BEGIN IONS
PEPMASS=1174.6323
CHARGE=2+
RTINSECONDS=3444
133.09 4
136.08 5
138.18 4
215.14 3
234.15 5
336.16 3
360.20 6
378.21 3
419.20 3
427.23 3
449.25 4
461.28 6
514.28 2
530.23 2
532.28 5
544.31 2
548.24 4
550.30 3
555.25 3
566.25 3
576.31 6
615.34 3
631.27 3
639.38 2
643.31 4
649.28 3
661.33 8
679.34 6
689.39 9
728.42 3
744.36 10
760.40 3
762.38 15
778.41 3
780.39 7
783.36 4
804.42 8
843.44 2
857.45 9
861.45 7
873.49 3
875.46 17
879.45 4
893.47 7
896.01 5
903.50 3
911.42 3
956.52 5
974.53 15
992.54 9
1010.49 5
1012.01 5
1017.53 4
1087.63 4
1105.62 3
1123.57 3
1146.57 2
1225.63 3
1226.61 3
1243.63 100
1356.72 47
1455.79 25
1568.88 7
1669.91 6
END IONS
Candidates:
1. LTYATETLVLPENVDLDQVSK (very strong)
PTMs: none; Chemical formula: C104H170N24O37; Monoisotopic mass: 2347.2159 Da; Error: +14.5 ppm; Backbone bonds with an ion: 17 of 20; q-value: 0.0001; Neutral mass: 2347.250 Da
Assignments:
mz,ion
136.08,imm. Y
215.14,b(2)
234.15,y(2)
336.16,int TYA
360.20,b(3)-H2O
378.21,b(3)
449.25,b(4)
461.28,y(4)
532.28,b(5)-H2O
550.30,b(5)
555.25,int PENVD
576.31,y(5)
661.33,b(6)-H2O
679.34,b(6)
689.39,y(6)
762.38,b(7)-H2O
780.39,b(7)
804.42,y(7)
875.46,b(8)-H2O
893.47,b(8)
903.50,y(8)
974.53,b(9)-H2O
992.54,b(9)
1017.53,y(9)
1105.62,b(10)
1146.57,y(10)
1225.63,y(11)-H2O
1226.61,y(11)-NH3
1243.63,y(11)
1356.72,y(12)
1455.79,y(13)
1568.88,y(14)
1669.91,y(15)

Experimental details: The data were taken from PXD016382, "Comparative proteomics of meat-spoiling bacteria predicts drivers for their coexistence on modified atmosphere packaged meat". Experimental condition: material: bacterial cells; medium: meat simulation medium; time: exponential growth phase. Peptides were generated by digestion with trypsin. How were the spectra acquired? On Q Exactive HF-X, using HCD.